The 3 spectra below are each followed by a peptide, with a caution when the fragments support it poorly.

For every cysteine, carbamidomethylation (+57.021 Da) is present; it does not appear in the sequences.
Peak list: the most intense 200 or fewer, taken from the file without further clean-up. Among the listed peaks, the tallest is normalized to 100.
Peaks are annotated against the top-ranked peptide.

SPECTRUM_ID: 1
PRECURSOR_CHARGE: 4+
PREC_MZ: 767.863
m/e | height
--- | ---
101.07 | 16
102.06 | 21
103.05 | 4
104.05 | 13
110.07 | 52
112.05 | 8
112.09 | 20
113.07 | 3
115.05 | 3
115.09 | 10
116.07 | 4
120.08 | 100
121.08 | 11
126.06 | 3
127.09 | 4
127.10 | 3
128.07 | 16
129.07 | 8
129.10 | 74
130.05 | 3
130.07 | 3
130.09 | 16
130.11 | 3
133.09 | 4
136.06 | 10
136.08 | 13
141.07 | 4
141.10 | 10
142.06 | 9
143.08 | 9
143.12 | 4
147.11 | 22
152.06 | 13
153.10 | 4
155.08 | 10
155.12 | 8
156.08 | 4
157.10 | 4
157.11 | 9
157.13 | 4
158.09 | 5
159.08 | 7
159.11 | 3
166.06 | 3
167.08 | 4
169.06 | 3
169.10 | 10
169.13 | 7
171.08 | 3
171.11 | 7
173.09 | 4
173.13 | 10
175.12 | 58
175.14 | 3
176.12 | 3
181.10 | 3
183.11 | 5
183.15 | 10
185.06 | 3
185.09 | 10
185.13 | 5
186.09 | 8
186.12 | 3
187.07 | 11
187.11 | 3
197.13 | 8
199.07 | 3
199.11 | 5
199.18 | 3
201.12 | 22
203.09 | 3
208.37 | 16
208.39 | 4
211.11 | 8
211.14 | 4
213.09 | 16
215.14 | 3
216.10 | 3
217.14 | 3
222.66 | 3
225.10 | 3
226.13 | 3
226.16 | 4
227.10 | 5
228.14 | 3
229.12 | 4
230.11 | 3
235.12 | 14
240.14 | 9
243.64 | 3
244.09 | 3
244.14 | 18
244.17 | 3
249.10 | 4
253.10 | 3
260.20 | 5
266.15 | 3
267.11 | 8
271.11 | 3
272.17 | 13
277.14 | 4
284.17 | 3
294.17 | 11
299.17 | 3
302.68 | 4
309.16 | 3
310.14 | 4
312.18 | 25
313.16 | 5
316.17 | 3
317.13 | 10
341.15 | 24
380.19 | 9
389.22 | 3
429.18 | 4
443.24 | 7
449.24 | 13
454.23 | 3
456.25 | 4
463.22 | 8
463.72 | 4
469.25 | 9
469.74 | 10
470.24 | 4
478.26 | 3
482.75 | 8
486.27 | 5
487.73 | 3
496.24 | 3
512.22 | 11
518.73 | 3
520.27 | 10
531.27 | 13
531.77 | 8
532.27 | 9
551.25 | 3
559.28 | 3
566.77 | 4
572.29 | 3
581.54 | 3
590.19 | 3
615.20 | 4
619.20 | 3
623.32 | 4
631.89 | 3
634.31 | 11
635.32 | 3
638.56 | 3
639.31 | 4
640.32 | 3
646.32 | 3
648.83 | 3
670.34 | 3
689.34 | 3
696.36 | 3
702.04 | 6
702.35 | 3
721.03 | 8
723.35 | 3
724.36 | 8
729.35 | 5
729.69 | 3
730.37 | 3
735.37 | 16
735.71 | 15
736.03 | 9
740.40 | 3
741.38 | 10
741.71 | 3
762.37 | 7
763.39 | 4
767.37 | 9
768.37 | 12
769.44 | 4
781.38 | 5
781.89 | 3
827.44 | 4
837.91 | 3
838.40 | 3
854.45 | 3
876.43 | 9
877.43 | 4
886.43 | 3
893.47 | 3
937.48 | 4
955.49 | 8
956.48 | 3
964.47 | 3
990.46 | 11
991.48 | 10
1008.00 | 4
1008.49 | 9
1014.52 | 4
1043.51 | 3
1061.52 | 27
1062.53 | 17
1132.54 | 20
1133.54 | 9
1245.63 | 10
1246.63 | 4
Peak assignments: no ion series assigned
Leading candidate: none found

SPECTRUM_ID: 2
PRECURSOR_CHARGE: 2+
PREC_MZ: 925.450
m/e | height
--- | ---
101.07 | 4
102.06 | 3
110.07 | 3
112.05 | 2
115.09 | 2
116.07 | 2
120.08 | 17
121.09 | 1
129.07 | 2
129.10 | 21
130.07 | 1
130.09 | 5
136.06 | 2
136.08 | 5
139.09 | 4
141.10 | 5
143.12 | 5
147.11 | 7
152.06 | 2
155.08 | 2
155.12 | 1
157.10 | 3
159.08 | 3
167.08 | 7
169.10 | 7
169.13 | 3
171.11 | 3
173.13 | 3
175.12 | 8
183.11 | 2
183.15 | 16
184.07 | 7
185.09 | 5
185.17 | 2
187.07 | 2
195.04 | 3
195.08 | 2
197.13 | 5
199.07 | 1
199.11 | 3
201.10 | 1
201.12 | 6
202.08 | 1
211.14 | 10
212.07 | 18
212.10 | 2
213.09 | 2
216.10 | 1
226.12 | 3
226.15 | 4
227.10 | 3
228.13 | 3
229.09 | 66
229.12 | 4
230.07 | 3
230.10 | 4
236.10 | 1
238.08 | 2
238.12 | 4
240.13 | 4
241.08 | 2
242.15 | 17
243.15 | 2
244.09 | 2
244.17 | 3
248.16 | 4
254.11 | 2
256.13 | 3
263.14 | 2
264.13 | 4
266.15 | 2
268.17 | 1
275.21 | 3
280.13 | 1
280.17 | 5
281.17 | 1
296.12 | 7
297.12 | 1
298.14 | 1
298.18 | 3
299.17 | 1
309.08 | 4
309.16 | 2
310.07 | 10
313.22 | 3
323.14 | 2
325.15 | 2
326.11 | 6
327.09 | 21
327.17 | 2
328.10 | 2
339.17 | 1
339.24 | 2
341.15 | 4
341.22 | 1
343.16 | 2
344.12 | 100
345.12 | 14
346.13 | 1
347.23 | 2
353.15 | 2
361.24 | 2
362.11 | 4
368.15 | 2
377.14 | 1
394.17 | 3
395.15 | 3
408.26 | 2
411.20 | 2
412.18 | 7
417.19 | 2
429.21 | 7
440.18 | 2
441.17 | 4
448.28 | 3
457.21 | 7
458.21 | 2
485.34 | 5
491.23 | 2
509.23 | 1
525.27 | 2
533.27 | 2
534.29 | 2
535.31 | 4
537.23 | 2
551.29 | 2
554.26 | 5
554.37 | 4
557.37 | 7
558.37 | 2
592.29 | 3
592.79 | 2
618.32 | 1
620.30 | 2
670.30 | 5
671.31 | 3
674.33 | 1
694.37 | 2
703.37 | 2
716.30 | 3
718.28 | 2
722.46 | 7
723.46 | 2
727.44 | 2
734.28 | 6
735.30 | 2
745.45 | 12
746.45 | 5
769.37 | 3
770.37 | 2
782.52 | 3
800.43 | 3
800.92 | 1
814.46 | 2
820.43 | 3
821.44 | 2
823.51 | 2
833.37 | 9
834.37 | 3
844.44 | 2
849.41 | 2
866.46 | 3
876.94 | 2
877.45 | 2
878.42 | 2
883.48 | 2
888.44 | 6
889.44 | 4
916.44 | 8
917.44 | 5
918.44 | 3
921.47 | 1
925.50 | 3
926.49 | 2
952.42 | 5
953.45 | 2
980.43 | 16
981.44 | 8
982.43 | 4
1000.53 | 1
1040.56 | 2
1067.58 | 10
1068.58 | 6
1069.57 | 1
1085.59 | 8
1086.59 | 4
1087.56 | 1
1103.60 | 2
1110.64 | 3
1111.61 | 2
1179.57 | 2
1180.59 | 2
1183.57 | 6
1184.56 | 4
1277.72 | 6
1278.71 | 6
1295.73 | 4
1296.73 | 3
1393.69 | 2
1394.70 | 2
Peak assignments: y1 147.11 | y2 248.16 | y3 361.24 | y4 448.28 | y5 535.31 | y7 745.45 | y11 1183.57 | y11++ 592.29 | y13 1393.69 | b2 229.09 | b3 344.12 | b4 457.21 | b5 554.26 | y1-H2O 129.10 | y1-NH3 130.09 | y7-H2O 727.44 | y8-H3PO4 814.46 | y11-H3PO4 1085.59 | y13-H3PO4 1295.73 | b2-NH3 212.07 | b3-H2O 326.11 | b3-NH3 327.09 | b4-NH3 440.18 | b5-NH3 537.23 | a2 201.10 | a4 429.21 | precursor-H2O++ 916.44 | int PS-CO 157.10 | int PS-H2O 167.08 | int LS-CO 173.13 | int LS-H2O 183.11 | int IP-CO 183.15 | int PS 185.09 | int LS 201.12 | int ND-CO 202.08 | int IP 211.14 | int DI 229.12 | int ND 230.07 | int IPS-H2O 280.17 | int IPS 298.18 | int NDI 343.16 | b2 isotope 230.10 | int IPS-H2O isotope 281.17 | b3-NH3 isotope 328.10 | b3 isotope 345.12 | b3 2nd isotope 346.13 | b4 isotope 458.21 | y11++ isotope 592.79 | y7 isotope 746.45 | y11-H3PO4 isotope 1086.59 | y11 isotope 1184.56 | y13-H3PO4 isotope 1296.73 | y13 isotope 1394.70
Leading candidate: NNDIPIPSSS[Phospho]PLSSITK
Match confidence: likely, 75%
Competing matches: NNDIPIPS[Phospho]SSPLSSITK [long shot, 10%]; NNDIPIPSS[Phospho]SPLSSITK [long shot, 10%]
The doubt is over which residue is modified.

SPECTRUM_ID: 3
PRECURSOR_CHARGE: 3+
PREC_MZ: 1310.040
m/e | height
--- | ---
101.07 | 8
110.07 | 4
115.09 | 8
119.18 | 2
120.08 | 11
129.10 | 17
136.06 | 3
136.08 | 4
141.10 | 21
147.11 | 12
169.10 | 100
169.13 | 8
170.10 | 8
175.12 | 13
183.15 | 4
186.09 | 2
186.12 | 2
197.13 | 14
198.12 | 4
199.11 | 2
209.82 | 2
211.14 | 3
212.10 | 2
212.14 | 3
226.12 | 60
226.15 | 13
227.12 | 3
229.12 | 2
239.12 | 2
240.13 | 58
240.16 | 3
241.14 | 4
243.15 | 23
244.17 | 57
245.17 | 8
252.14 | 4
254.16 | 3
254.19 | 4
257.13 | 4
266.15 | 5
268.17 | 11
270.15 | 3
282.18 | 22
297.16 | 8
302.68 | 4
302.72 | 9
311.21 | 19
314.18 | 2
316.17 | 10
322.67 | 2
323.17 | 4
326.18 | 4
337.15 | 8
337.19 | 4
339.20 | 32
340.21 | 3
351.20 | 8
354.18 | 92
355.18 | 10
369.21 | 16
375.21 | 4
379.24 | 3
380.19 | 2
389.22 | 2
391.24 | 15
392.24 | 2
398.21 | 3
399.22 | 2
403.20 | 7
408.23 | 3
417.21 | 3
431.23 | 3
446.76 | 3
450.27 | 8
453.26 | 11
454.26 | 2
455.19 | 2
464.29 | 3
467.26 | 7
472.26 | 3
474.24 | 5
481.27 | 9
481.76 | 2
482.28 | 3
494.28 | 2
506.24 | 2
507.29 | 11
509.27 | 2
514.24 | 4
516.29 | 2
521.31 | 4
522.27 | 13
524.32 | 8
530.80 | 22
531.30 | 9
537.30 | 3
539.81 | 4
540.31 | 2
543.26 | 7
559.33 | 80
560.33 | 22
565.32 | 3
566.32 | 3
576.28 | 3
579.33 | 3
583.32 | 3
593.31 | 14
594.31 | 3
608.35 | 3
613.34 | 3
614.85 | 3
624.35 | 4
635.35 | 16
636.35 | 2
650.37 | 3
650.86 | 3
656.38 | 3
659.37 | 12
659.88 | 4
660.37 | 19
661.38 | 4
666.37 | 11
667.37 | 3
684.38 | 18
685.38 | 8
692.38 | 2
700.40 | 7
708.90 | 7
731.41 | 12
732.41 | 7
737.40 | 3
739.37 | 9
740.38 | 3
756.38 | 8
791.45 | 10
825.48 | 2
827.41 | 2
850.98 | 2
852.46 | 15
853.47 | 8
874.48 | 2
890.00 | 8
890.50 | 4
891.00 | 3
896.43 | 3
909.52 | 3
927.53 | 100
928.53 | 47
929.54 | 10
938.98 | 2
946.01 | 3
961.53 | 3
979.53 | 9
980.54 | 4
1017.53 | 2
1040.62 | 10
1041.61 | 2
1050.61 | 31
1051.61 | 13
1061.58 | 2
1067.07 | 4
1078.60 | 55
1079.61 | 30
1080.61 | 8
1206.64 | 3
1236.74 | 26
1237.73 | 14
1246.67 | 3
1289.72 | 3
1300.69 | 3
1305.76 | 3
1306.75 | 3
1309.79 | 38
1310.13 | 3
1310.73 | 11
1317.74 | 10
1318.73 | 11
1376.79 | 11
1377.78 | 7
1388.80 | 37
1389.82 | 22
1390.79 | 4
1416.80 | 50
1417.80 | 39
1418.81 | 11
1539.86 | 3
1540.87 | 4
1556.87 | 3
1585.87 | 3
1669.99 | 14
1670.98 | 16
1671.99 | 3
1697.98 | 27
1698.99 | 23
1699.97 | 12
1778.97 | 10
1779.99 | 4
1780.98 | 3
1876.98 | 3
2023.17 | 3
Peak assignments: no ion series assigned
Leading candidate: unidentified

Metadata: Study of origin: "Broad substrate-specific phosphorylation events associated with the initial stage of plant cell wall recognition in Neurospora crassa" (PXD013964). Origin (species): Neurospora crassa. Note that the instrument was Q Exactive.